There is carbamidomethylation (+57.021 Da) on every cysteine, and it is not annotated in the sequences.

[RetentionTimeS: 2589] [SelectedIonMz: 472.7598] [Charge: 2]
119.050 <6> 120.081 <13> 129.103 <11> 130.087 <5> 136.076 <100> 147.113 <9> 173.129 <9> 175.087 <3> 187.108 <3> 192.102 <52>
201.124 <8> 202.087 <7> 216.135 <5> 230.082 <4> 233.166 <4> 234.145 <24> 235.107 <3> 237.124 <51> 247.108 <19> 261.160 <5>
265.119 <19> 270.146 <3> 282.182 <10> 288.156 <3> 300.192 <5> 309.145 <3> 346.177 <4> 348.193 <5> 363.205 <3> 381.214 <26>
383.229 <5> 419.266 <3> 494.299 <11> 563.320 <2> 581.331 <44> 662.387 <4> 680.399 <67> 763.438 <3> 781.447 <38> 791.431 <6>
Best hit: YTVSLFSK (prob. 99%)
Calculated mass: 943.5015 Da; Precursor error: +3.8 ppm; Cleavages seen: 7 of 7; Protein match: Cytoplasmic tyrosine-protein kinase BMX (BMX, P51813); Protein positions: 330-337; Organism: Homo sapiens; Precursor neutral mass: 943.505 Da; Residues the ladder does not order: none
Labelled peaks: immonium F (120.081), y1-H2O (129.103), y1-NH3 (130.087), immonium Y (136.076), y1 (147.113), int. TV-CO (173.129), int. VS (187.108), int. TV (201.124), y2-H2O (216.135), int. LF-CO (233.166), y2 (234.145), int. FS (235.107), a2 (237.124), b2-H2O (247.108), int. LF (261.160), b2 (265.119), int. TVS-H2O (270.146), int. VSL-H2O (282.182), int. TVS (288.156), int. VSL (300.192), b3-H2O (346.177), int. SLF (348.193), y3-H2O (363.205), y3 (381.214), y4 (494.299), y5-H2O (563.320), y5 (581.331), y6-H2O (662.387), y6 (680.399), y7-H2O (763.438), y7 (781.447)

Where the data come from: Taxonomy: Homo sapiens. Method used for fragmentation: HCD.